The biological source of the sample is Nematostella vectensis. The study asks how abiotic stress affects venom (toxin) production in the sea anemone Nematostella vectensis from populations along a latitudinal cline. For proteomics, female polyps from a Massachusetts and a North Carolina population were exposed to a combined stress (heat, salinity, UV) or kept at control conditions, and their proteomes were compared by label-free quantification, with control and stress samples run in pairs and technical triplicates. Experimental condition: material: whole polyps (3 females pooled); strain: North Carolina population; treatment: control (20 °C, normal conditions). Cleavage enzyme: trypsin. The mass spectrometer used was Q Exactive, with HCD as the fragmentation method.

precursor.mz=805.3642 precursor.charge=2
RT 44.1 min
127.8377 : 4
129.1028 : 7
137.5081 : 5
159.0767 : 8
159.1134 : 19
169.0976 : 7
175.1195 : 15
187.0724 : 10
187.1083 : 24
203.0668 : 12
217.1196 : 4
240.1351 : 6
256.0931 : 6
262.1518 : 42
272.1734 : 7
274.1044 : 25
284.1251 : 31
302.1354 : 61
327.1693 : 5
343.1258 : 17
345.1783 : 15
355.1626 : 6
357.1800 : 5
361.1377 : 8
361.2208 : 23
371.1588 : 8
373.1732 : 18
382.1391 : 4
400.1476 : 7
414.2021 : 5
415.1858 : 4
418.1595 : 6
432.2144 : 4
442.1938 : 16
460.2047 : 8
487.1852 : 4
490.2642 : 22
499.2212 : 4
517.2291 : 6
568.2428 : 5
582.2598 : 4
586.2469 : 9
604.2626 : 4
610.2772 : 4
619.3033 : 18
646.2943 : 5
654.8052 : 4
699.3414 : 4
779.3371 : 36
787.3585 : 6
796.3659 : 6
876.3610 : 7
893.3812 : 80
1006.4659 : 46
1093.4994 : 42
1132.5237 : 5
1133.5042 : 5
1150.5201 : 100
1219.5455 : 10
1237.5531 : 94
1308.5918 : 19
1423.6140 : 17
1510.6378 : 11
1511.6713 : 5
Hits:
* VSDASGSLNC[Carbamidomethyl]EEVSR (0.99)
Modified residues: carbamidomethylation on C10; Theoretical neutral mass: 1608.7050 Da; Bond coverage: 14 of 14; Specificity: one end was not made by the enzyme; Order not fixed by the main ion series: none
Labelled peaks:
| m/z | ion |
|---|---|
| 159.0767 | int AS |
| 159.1134 | a2 |
| 169.0976 | b2-H2O |
| 175.1195 | y1 |
| 187.0724 | int DA |
| 187.1083 | b2 |
| 203.0668 | int SD |
| 256.0931 | int SDA-H2O |
| 262.1518 | y2 |
| 274.1044 | int SDA |
| 284.1251 | b3-H2O |
| 302.1354 | b3 |
| 345.1783 | a4 |
| 355.1626 | b4-H2O |
| 361.1377 | int SDAS |
| 361.2208 | y3 |
| 373.1732 | b4 |
| 442.1938 | b5-H2O |
| 460.2047 | b5 |
| 490.2642 | y4 |
| 499.2212 | b6-H2O |
| 517.2291 | b6 |
| 586.2469 | b7-H2O |
| 604.2626 | b7 |
| 610.2772 | y11-H2O++ |
| 619.3033 | y5 |
| 779.3371 | y6 |
| 876.3610 | y7-NH3 |
| 893.3812 | y7 |
| 1006.4659 | y8 |
| 1093.4994 | y9 |
| 1150.5201 | y10 |
| 1219.5455 | y11-H2O |
| 1237.5531 | y11 |
| 1308.5918 | y12 |
| 1423.6140 | y13 |
| 1510.6378 | y14 |